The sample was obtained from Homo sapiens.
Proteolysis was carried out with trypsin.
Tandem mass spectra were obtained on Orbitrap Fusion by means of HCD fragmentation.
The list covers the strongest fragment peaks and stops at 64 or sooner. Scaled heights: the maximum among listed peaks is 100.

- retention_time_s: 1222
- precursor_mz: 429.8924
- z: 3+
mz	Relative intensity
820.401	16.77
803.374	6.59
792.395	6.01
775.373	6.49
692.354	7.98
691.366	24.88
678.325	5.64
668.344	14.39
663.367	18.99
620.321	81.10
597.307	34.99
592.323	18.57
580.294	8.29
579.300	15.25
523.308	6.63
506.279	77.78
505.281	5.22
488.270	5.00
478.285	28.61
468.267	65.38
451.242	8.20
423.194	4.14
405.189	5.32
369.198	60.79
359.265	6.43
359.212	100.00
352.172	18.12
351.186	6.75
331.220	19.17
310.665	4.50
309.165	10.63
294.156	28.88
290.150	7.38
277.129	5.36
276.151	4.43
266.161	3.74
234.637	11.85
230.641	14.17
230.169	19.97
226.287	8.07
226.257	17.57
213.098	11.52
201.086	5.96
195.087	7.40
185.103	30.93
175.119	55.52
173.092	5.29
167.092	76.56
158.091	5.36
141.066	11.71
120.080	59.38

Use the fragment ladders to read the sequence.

The precursor has m/z 429.8924 and charge 3+, which gives a neutral mass of 1286.655 Da.

Reading the y ions from the C-terminus, with water plus a proton (19.018) as the start:
y1 175.119: +156.101 = R
y2 369.198: +194.079 = H(+57.02)
y3 468.267: +99.069 = V
y4 597.307: +129.040 = E
y5 668.344: +71.037 = A
Interval from the last y ion to the full peptide (MH+): 619.32 = an open gap

Series: b; read from: N-terminus; start: a proton (1.007):
b1 359.212: +358.205 = E with the terminal +229.16
b2 506.279: +147.067 = F
b3 620.321: +114.042 = N
b4 691.366: +71.045 = A
b5 820.401: +129.035 = E
From the last b ion up to MH+ less water: 449.25 = an open gap

[+229.1629]-EFNAEVH[+57.0215]R matches; calculated mass 1286.657 Da.

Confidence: strong, 90%
Fragment assignments: 120.080 is immonium F, 158.091 is y1-NH3, 173.092 is AE-CO internal, 175.119 is y1, 185.103 is y2 2+, 201.086 is AE internal, 230.169 is cleaved tag, 234.637 is y3 2+, 266.161 is VH[+57.0215]-CO internal, 290.150 is y4-H2O 2+, 294.156 is VH[+57.0215] internal, 331.220 is a1, 351.186 is y2-H2O, 352.172 is y2-NH3, 359.212 is b1, 369.198 is y2, 405.189 is EVH[+57.0215]-H2O internal, 423.194 is EVH[+57.0215] internal, 451.242 is y3-NH3, 468.267 is y3, 478.285 is a2, 488.270 is b2-H2O, 506.279 is b2, 579.300 is y4-H2O, 592.323 is a3, 597.307 is y4, 620.321 is b3, 663.367 is a4, 668.344 is y5, 691.366 is b4, 803.374 is b5-NH3, 820.401 is b5